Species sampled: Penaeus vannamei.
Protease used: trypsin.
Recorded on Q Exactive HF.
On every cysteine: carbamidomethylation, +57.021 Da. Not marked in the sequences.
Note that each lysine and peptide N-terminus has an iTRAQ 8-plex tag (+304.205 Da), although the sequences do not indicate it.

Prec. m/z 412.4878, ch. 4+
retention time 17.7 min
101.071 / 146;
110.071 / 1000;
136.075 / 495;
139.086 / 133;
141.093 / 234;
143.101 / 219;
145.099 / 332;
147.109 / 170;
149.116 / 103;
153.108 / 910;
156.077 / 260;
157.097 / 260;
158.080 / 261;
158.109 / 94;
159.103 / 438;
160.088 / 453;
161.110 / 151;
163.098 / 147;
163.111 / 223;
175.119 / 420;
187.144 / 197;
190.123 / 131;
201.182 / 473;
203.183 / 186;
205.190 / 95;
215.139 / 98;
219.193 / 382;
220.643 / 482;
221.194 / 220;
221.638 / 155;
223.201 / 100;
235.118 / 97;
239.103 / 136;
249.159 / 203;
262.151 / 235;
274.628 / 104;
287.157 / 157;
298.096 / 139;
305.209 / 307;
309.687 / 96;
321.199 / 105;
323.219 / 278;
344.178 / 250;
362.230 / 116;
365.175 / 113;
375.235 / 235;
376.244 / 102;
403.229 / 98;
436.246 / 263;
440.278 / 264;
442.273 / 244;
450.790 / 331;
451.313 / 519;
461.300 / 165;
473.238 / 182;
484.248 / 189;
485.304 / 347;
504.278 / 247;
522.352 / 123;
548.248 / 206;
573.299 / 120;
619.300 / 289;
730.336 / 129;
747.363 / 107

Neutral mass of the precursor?
Computed: 1645.922 Da. Method: (m/z − 1.00728) × 4.

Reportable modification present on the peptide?
No.

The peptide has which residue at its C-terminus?
Residue: arginine (R).

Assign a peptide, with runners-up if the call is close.
YKQDEISR (confidence 99%)

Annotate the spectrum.
* 175.12 = y1
* 262.15 = y2
* 375.24 = y3
* 504.28 = y4
* 619.30 = y5
* 747.36 = y6
* 450.79 = b2 2+
* 730.34 = y6-NH3
* 440.28 = a1
* 101.07 = imm. Q
* 136.08 = imm. Y

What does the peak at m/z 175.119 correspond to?
The m/z 175.119 peak is y1, meaning the last residue (R), charge 1+.

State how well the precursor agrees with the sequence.
theoretical_mz=412.4885; error=-1.7 ppm.

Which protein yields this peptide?
Moesin/ezrin/radixin homolog 1 (C7M84_007868, A0A3R7ST02), residues 417 to 424.